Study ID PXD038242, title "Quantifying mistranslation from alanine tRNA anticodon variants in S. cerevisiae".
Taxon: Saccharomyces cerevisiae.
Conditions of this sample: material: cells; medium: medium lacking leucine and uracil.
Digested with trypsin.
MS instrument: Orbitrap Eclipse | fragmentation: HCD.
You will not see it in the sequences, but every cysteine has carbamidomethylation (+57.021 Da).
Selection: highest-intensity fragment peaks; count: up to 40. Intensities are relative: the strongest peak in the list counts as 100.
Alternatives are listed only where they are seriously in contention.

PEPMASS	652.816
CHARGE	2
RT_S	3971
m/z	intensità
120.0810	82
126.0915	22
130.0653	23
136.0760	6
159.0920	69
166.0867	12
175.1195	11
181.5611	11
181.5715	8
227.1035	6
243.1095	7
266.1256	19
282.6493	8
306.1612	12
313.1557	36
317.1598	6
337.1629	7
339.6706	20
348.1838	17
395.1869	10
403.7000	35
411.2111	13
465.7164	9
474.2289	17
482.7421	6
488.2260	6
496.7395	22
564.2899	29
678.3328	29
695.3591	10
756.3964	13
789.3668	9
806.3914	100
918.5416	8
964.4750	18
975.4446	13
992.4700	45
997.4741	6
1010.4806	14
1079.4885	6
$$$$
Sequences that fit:
* HQAGK(+42.01)NQWFF, 0.99
Modifications: acetylation on K5
Formula: C62H81N17O15
Calculated mass: 1303.6098 Da
Specificity: one end was not made by the enzyme
Order taken from the database: H1-Q2, G4-K5
Peak labels: 120.0810 -> imm F, 126.0915 -> imm K(ac)-NH3, 159.0920 -> imm W, 166.0867 -> y1+, 243.1095 -> internal-NQ, 266.1256 -> b2+, 282.6493 -> b5++, 313.1557 -> y2+, 337.1629 -> b3+, 339.6706 -> b6++, 395.1869 -> b7-NH3++, 403.7000 -> b7++, 488.2260 -> b8-NH3++, 496.7395 -> b8++, 564.2899 -> b5+, 678.3328 -> b6+, 789.3668 -> b7-NH3+, 806.3914 -> b7+, 964.4750 -> a8+, 975.4446 -> b8-NH3+, 992.4700 -> b8+